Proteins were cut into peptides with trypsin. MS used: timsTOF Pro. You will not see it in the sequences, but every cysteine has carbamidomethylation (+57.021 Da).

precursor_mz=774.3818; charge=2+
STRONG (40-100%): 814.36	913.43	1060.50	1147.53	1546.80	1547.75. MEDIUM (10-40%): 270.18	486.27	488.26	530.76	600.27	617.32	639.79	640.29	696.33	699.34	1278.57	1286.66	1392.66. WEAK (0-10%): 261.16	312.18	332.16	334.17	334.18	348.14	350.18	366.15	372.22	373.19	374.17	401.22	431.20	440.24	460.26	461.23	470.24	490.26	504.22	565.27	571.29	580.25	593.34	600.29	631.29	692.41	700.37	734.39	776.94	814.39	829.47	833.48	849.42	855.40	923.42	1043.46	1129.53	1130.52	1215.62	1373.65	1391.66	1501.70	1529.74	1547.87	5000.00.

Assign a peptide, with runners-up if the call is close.
GVIMSFVDVCQHR (0.99)

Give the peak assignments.
270.18: b3; 312.18: y2; 332.16: int(IMS); 366.15: int(MSF); 401.22: b4; 440.24: y3; 460.26: a5; 470.24: b5-H2O; 488.26: b5; 530.76: y8^2; 565.27: y9-H2O^2; 600.27: y4; 617.32: b6-H2O; 639.79: y10^2; 640.29: y10^2 M+1; 696.33: y11^2; 699.34: y5; 734.39: b7; 814.36: y6; 849.42: b8; 913.43: y7; 1043.46: y8-NH3; 1060.50: y8; 1129.53: y9-H2O; 1130.52: y9-NH3; 1147.53: y9; 1278.57: y10; 1373.65: b12; 1391.66: y11; 1547.75: parent
Apparently also in the isolation window: FLAEGAEHVFITGR/2 at m/z 773.91, with 261.16: b2; 593.34: y5; 692.41: y6; 829.47: y7; 855.40: b8; 1286.66: y12